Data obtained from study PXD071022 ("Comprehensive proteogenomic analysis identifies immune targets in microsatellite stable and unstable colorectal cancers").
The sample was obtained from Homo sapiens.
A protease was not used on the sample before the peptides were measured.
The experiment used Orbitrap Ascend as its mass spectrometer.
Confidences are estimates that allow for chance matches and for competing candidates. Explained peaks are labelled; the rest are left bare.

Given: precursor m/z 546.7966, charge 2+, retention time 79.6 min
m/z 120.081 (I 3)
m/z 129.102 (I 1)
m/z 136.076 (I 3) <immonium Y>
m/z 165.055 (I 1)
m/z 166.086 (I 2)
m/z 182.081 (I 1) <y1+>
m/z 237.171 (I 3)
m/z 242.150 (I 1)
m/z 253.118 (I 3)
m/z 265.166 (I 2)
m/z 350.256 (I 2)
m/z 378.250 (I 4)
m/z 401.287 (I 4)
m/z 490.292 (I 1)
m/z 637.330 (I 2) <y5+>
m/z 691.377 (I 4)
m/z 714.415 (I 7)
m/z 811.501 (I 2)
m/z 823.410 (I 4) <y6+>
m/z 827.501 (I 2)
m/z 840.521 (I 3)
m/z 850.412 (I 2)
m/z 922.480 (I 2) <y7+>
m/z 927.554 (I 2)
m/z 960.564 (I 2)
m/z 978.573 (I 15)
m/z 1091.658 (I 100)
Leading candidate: VAVWEGRIY
Assignment confidence: 0.90
Mods: none; Monoisotopic mass: 1091.5764 Da; Precursor error: +2.1 ppm; Explained intensity: 7%; Source protein: Kelch-like protein 36 (KLHL36, Q8N4N3); Location: 541-549; Residues whose order the peaks leave open: V1-A2, E5-I8